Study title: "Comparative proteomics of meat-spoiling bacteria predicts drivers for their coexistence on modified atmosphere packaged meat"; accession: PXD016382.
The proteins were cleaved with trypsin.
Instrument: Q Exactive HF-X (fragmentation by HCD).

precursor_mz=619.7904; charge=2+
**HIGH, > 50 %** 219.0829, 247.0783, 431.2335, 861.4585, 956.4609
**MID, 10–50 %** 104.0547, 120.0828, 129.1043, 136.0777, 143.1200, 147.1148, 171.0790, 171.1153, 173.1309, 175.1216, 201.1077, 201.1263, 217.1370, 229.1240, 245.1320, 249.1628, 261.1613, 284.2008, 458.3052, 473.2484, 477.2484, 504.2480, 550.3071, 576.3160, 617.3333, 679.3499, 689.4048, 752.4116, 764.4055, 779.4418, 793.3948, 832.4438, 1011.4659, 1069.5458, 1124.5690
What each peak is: 104.0547 is immonium M, 120.0828 is immonium F, 129.1043 is y1-H2O, 147.1148 is y1, 217.1370 is internal-PF-CO, 219.0829 is a2, 245.1320 is internal-PF, 247.0783 is b2, 261.1613 is y2, 431.2335 is y7^2+, 473.2484 is internal-PFID, 504.2480 is y4, 617.3333 is y5, 764.4055 is y6, 861.4585 is y7
Ranking:
  DMMPFIDQNK [high]
Mods: none
Elemental formula: C53H83N13O17S2
Calculated monoisotopic mass: 1237.5471 Da
Precursor error: +15.4 ppm
Explained intensity: 51%
Cleavages seen: 7 of 9
Protein match: Ketol-acid reductoisomerase (NADP(+)) (ilvC, A0A1D2JR28)
Species: Brochothrix thermosphacta
Observed mass: 1237.566 Da
Order not shown by the fragments: D1-M2, D7-Q8